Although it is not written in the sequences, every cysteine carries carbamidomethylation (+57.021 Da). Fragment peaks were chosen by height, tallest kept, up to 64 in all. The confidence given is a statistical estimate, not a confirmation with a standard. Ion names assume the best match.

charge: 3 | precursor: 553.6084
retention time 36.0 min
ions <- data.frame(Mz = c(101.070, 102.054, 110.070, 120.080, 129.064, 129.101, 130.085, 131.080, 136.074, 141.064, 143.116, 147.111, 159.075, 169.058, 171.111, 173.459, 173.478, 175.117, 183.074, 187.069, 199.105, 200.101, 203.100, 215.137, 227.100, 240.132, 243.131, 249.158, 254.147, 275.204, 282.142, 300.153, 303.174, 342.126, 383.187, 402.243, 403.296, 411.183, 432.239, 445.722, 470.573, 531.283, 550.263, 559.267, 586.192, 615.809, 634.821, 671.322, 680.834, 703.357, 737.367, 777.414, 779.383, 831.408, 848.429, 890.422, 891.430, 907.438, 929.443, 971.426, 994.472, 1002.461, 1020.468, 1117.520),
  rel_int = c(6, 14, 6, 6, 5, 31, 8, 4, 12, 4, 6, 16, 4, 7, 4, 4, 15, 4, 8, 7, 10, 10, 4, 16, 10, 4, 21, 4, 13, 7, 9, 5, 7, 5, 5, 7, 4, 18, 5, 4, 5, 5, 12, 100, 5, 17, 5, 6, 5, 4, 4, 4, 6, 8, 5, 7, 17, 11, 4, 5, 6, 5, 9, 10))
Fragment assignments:
mz,ion
147.111,y1 +K
275.204,y2 +K
403.296,y3 +K
891.430,y7
1020.468,y8 +E
1117.520,y9 +P
559.267,y9++
615.809,y10++ +L
187.069,b2 +EG
300.153,b3 +L
129.101,y1-H2O
130.085,y1-NH3
1002.461,y8-H2O
550.263,y9-H2O++
671.322,y11-H2O++
169.058,b2-H2O
282.142,b3-H2O
411.183,b4-H2O
102.054,a1
159.075,a2
143.116,internal-GL-CO
171.111,internal-GL
199.105,internal-PE-CO
215.137,internal-LE-CO
227.100,internal-PE
243.131,internal-LE
342.126,internal-PED
586.192,internal-PEDED
Best candidate: EGLELPEDEDEKKK (confidence 99%)
Modified residues: none
Elemental formula: C70H115N17O29
Bonds covered: 9 of 13
Protein's organism: Labeo rohita
Precursor neutral mass: 1657.803 Da
Residues the ladder does not order: E1-G2, D8-E11

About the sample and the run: Organism: Labeo rohita. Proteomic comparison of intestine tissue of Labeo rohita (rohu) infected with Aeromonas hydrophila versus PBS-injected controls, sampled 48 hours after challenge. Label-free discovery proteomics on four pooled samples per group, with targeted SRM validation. SDS lysis, FASP trypsin digestion, C18 tip cleanup; 1 ug peptides on Easy-nLC 1200 with Orbitrap Fusion, 120 min gradient, DDA, label-free quantification. Sample details: material: intestine tissue; treatment: vehicle (PBS injection); time: 48 hours post infection. Proteins were subjected to digestion with trypsin. Instrument: Orbitrap Fusion; fragmentation: HCD.